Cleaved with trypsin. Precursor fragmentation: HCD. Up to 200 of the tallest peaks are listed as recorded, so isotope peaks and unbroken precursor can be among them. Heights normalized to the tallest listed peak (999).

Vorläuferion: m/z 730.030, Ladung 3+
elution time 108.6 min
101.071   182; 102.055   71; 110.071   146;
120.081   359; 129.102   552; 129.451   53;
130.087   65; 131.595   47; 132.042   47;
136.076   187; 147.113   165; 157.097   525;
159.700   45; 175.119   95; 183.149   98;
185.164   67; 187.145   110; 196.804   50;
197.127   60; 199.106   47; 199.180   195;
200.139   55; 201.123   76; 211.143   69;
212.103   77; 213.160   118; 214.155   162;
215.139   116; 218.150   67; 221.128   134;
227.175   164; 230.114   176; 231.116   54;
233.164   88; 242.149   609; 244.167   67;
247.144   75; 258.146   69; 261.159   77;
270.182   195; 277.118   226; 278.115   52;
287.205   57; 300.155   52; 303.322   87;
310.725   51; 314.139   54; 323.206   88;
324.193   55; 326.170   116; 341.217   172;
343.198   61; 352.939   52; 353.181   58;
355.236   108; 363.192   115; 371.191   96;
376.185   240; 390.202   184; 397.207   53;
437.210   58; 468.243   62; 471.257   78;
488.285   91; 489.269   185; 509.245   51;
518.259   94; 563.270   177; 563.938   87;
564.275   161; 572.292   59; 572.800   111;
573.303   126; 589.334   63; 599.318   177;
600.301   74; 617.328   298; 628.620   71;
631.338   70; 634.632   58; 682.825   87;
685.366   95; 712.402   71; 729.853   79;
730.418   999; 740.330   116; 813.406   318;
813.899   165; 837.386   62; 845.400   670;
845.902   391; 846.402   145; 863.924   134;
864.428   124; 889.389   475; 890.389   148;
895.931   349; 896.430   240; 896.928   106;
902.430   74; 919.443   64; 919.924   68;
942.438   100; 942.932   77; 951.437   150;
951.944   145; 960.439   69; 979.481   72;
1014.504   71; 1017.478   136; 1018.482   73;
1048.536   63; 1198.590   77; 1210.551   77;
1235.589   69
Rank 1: [Carbamyl]-LLQTPIDM[Oxidation]SLKPNDAESEK - 85%; none of these - 15%
Molecular formula: C92H154N24O35S
Calculated mass: 2187.0729 Da
Intensity explained: 39%
Bond coverage: 11 of 18
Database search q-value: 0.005
Observed mass: 2187.068 Da
Order not shown by the fragments: P5-I6, M8-L10, P12-D14, A15-E16, S17-E18
Peaks accounted for:
- Q immonium, 101.071
- E immonium, 102.055
- a1, 129.102
- y1-NH3, 130.087
- y1, 147.113
- b1, 157.097
- y2-H2O, 258.146
- b2, 270.182
- int. PID, 326.170
- int. LQT, 343.198
- y3, 363.192
- y9++, 509.245
- y5, 563.270
- y11-H2O++, 600.301
- y12++, 682.825
- y13++, 740.330
- b14++, 813.406
- y15++, 845.400
- y15++ M+1, 845.902
- y15++ M+2, 846.402
- y16-CH4SO++, 863.924
- y16-CH4SO++ M+1, 864.428
- y8, 889.389
- y8 M+1, 890.389
- y16++, 895.931
- y16++ M+1, 896.430
- y16++ M+2, 896.928
- y17-NH3++, 951.437
- y17-NH3++ M+1, 951.944
- y9, 1017.478
- y9 M+1, 1018.482